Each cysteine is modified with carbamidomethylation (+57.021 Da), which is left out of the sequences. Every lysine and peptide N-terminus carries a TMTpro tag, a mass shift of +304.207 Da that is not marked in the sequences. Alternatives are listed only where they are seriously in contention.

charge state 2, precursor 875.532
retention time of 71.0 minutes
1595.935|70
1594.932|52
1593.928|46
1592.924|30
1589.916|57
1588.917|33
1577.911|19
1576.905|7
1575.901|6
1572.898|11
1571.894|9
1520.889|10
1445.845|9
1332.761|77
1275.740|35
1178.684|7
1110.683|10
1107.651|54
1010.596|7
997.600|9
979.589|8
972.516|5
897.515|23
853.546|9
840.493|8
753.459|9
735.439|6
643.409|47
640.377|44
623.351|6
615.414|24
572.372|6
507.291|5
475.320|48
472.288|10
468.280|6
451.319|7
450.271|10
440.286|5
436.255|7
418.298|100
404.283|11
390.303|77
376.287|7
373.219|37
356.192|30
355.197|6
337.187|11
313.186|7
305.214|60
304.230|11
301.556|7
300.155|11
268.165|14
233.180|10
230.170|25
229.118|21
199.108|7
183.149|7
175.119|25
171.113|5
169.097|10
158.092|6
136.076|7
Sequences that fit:
1. LGPAPLGSLPAVPTR (99%)
Elemental formula: C74[13C]7H137N19[15N]2O21
Intensity explained: 61%
Protein: N-acylglucosamine 2-epimerase (Renbp, P51607)
Protein positions: 401-415
Protein's organism: Rattus norvegicus
Measured neutral mass: 1749.049 Da
Order not shown by the fragments: P10-A11, P13-T14
Peak annotations: {"y1-NH3": 158.092, "PA internal": 169.097, "LG internal": 171.113, "y1": 175.119, "PT internal": 199.108, "PLG internal": 268.165, "whole tag": 305.214, "PLGS internal": 355.197, "y3-NH3": 356.192, "y3": 373.219, "a1": 390.303, "b1": 418.298, "PAPLG internal": 436.255, "PLGSL internal": 468.280, "y4": 472.288, "b2": 475.320, "b3": 572.372, "a4": 615.414, "y6-NH3": 623.351, "y6": 640.377, "b4": 643.409, "y7": 753.459, "y8": 840.493, "b6": 853.546, "y9": 897.515, "b8-H2O": 979.589, "b8": 997.600, "y10": 1010.596, "y11": 1107.651, "b9": 1110.683, "y12": 1178.684, "y13": 1275.740, "y14": 1332.761}

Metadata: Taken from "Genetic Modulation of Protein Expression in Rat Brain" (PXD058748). Organism of origin: Rattus norvegicus. Conditions of this sample: material: whole brain. Peptides were produced with trypsin as the protease. The peptide ions were fragmented by HCD; the mass spectrometer was Orbitrap Fusion.